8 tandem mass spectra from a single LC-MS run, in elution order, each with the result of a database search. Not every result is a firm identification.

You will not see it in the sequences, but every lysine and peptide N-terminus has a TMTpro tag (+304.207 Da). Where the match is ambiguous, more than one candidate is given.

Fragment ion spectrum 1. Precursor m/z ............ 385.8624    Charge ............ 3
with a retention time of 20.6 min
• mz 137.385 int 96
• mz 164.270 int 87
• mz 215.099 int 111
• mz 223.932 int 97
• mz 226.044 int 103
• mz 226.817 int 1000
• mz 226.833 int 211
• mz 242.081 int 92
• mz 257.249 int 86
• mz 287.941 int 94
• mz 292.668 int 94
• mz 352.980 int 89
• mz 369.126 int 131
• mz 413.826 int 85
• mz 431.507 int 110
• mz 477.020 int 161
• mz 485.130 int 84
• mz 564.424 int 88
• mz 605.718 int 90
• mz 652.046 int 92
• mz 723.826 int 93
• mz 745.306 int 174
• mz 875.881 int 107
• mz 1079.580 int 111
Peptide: no confident match
Precursor neutral mass: 1154.565 Da

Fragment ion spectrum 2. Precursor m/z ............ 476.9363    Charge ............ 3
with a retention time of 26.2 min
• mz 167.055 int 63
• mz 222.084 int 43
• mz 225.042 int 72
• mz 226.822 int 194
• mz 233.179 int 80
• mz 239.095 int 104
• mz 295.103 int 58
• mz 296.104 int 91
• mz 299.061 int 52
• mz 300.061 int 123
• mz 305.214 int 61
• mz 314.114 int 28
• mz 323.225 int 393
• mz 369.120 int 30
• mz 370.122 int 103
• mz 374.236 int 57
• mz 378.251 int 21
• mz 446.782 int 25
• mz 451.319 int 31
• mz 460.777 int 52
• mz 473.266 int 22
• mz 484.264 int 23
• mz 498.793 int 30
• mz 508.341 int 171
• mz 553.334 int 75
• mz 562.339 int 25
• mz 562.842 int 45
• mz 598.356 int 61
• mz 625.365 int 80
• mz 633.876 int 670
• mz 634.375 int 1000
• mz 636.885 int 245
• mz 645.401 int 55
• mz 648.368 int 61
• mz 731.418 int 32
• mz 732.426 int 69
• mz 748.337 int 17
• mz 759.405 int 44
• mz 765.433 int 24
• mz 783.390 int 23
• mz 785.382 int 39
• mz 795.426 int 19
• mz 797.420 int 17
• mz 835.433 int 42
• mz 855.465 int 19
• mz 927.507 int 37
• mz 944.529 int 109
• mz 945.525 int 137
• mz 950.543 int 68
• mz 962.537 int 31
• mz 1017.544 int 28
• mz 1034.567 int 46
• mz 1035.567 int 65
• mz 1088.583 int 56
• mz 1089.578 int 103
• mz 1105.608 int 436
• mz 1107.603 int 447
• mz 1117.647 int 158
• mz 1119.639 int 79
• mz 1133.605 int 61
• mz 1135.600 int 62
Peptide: unassigned
Precursor neutral mass: 1427.787 Da

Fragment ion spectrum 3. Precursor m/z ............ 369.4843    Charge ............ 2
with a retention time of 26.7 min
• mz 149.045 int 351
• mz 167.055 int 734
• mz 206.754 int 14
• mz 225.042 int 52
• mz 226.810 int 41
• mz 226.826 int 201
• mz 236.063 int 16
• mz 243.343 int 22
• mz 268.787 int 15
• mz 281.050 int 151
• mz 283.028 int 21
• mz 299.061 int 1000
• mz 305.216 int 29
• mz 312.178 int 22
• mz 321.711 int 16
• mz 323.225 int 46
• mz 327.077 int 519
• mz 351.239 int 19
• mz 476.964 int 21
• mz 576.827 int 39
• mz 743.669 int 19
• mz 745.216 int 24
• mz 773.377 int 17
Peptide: no peptide assigned
Precursor neutral mass: 736.954 Da

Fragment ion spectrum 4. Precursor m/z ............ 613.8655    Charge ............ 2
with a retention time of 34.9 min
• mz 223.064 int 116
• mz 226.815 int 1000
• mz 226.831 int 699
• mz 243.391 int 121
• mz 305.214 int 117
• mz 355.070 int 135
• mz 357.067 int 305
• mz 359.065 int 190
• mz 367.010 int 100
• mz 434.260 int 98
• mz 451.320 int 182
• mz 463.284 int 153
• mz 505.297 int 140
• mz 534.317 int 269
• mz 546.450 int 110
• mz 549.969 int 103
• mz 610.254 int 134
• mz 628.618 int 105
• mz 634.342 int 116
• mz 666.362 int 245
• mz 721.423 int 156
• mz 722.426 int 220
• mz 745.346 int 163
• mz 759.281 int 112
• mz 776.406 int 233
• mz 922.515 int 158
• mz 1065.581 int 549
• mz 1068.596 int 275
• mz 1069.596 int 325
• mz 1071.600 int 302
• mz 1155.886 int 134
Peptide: no peptide assigned
Precursor neutral mass: 1225.716 Da

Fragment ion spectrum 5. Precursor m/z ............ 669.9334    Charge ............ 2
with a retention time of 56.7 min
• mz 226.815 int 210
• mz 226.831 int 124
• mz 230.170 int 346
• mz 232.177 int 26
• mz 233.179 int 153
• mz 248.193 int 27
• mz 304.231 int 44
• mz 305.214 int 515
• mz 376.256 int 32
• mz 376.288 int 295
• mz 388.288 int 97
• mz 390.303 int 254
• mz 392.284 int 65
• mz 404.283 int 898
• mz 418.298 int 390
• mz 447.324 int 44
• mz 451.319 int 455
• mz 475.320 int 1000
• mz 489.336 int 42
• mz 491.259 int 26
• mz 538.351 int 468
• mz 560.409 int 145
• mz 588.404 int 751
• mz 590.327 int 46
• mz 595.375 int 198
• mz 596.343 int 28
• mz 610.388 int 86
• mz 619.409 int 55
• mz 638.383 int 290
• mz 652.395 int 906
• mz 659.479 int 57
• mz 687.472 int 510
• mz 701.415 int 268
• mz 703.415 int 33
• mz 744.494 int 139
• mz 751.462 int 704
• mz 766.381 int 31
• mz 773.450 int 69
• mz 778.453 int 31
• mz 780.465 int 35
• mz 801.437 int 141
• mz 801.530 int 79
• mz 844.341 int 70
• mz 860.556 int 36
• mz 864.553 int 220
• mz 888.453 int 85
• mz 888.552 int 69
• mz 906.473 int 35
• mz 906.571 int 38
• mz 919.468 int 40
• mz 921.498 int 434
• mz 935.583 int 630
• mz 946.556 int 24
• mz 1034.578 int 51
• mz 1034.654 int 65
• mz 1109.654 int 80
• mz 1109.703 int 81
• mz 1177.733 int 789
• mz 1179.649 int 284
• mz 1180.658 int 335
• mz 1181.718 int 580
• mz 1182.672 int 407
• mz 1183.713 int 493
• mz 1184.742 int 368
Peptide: no peptide assigned
Precursor neutral mass: 1337.852 Da

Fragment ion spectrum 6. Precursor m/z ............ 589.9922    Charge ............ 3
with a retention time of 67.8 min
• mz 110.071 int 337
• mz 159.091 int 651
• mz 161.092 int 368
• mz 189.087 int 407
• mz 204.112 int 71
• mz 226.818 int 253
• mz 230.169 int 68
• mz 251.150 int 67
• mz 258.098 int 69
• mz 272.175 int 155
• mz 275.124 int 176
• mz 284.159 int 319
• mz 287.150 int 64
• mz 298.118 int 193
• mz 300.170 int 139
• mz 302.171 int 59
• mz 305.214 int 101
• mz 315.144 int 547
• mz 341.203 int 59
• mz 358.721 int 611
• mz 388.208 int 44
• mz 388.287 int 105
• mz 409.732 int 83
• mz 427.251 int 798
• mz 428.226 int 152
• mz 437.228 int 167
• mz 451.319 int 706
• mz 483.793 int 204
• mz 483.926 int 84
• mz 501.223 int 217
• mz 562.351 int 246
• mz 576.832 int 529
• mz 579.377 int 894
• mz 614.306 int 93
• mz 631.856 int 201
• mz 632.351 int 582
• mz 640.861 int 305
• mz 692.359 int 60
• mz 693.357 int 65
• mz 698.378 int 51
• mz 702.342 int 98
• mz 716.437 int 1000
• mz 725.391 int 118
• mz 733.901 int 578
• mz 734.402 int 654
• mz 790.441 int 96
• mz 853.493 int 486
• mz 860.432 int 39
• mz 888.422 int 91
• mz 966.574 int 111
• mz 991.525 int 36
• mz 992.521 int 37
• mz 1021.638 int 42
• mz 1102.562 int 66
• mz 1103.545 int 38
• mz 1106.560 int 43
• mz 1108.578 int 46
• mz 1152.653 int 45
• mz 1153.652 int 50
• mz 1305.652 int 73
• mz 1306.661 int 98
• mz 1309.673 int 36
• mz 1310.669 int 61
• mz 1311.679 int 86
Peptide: not identified
Precursor neutral mass: 1766.955 Da

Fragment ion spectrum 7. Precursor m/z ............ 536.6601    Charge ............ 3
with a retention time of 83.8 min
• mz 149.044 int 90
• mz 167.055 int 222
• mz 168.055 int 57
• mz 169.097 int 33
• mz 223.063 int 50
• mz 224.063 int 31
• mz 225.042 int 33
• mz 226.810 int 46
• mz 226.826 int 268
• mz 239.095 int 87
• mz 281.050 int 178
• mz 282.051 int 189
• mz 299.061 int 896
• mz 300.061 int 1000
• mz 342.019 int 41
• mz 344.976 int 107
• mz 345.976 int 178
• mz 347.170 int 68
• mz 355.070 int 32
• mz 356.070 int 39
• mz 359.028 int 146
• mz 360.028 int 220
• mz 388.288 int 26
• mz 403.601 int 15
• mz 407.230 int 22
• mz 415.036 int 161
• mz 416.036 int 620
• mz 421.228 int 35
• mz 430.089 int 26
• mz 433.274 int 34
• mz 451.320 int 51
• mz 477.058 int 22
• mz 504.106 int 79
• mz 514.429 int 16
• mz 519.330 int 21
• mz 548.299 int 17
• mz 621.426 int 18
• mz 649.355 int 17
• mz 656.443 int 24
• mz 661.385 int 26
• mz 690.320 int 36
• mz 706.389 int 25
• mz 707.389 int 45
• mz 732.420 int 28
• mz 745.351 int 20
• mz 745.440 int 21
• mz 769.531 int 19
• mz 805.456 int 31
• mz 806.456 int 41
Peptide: unassigned
Precursor neutral mass: 1606.958 Da

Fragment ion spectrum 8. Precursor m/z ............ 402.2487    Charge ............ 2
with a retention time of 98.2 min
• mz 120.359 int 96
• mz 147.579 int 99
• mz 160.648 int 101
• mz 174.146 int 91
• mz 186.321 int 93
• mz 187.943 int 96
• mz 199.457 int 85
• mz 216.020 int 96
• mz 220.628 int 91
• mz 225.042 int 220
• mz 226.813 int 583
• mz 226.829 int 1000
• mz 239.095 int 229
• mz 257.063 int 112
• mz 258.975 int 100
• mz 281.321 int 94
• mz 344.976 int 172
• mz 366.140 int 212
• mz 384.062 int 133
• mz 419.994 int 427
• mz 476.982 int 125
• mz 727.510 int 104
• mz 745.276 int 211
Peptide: unknown
Precursor neutral mass: 802.483 Da

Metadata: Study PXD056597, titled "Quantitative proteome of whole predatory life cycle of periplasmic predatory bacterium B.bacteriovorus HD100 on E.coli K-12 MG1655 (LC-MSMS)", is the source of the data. Sample organism: Bdellovibrio bacteriovorus HD100. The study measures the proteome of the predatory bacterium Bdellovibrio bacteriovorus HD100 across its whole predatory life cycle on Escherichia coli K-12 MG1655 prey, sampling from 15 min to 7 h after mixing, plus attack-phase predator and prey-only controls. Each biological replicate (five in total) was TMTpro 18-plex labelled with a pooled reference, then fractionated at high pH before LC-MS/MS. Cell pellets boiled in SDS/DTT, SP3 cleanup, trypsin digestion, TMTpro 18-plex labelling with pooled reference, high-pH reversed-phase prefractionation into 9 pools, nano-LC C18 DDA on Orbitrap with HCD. Enzyme: trypsin. Acquisition instrument: Orbitrap Fusion Lumos.